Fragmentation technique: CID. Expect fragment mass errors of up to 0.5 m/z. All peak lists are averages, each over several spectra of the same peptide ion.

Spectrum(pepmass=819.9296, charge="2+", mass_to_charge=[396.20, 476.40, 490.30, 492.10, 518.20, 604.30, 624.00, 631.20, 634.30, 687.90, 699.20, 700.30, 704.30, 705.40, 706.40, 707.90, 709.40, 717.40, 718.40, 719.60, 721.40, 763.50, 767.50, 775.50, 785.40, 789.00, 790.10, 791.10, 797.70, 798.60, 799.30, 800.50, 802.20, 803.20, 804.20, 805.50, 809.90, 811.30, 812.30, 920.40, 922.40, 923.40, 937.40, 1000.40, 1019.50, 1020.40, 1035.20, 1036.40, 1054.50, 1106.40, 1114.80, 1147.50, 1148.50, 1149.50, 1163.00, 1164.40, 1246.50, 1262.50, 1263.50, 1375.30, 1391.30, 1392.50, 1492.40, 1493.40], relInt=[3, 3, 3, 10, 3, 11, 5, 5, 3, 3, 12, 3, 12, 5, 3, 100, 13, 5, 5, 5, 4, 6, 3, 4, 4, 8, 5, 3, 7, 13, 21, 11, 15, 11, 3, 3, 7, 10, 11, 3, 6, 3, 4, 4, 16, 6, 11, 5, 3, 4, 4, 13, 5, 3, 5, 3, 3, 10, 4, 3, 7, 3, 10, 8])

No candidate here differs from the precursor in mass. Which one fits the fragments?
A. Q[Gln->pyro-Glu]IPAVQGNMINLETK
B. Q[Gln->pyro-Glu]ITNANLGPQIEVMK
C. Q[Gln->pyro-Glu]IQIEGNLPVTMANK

Pick A, Q[Gln->pyro-Glu]IPAVQGNMINLETK. b and y ions with a match: 16 for A, 4 for B and 2 for C.

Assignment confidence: near certain
What each peak is: y4 = 490.30; y5 = 604.30; y6 = 717.40; y9 = 1019.50; y10 = 1147.50; y11 = 1246.50; y13++ = 707.90; b5 = 492.10; b9 = 922.40; b10 = 1035.20; b12 = 1262.50; b14 = 1492.40; b9 M+1 = 923.40; y9 M+1 = 1020.40; y10 M+1 = 1148.50; b12 M+1 = 1263.50; b14 M+1 = 1493.40